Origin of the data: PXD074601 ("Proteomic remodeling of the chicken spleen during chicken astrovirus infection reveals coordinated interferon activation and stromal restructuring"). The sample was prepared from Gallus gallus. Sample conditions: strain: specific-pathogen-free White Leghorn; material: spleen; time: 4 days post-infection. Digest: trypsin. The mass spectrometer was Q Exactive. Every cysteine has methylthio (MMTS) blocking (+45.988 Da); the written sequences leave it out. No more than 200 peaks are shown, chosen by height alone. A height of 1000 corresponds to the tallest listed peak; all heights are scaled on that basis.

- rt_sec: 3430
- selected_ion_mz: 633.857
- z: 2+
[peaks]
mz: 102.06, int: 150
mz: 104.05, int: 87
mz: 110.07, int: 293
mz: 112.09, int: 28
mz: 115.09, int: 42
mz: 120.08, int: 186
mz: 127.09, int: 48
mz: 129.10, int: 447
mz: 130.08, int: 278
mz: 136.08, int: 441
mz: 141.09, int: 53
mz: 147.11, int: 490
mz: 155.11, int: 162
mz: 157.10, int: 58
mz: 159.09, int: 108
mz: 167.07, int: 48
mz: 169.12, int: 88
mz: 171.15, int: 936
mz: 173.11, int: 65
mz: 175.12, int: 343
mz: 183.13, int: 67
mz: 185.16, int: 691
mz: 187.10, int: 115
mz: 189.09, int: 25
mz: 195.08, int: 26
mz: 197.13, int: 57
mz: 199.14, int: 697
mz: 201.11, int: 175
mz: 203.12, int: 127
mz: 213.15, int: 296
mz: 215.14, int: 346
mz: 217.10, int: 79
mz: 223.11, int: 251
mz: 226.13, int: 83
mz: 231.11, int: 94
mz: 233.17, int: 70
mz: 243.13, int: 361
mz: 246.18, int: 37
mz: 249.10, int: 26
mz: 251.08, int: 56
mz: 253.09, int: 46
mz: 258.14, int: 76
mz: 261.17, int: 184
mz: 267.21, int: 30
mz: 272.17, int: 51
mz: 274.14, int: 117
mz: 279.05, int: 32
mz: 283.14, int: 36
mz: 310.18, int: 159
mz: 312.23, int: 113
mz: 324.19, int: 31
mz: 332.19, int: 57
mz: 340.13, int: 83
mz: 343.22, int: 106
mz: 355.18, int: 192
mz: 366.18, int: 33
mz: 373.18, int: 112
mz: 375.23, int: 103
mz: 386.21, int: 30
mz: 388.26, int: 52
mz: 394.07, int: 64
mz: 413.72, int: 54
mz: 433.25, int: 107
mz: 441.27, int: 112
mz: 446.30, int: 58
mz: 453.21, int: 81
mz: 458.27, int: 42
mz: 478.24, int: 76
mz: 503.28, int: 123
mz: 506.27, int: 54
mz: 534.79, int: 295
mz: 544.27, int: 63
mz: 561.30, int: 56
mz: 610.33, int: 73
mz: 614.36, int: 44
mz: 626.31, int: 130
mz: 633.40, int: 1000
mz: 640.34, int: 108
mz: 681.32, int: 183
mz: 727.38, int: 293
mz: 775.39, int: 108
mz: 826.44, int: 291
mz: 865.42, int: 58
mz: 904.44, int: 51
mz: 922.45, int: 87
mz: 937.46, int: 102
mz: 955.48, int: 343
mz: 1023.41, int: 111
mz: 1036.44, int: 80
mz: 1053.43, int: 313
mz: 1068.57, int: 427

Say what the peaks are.
147.11	y(1) +K
388.26	y(3) +LQ
503.28	y(4) +D
640.34	y(5) +H
727.38	y(6) +S
826.44	y(7) +V
413.72	y(7)++
955.48	y(8) +E
478.24	y(8)++
1068.57	y(9) +L
534.79	y(9)++
199.14	b(2) +VV
312.23	b(3) +L
441.27	b(4) +E
129.10	y(1)-H2O
258.14	y(2)-NH3
171.15	a(2)
340.13	internal SHD
366.18	internal HDL
453.21	internal EVSH
102.06	immonium E
110.07	immonium H

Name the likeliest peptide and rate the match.
VVLEVSHDLQK
Reliability: confident
Close rivals: -

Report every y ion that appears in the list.
y1, y3, y4, y5, y6, y7, y8 and y9.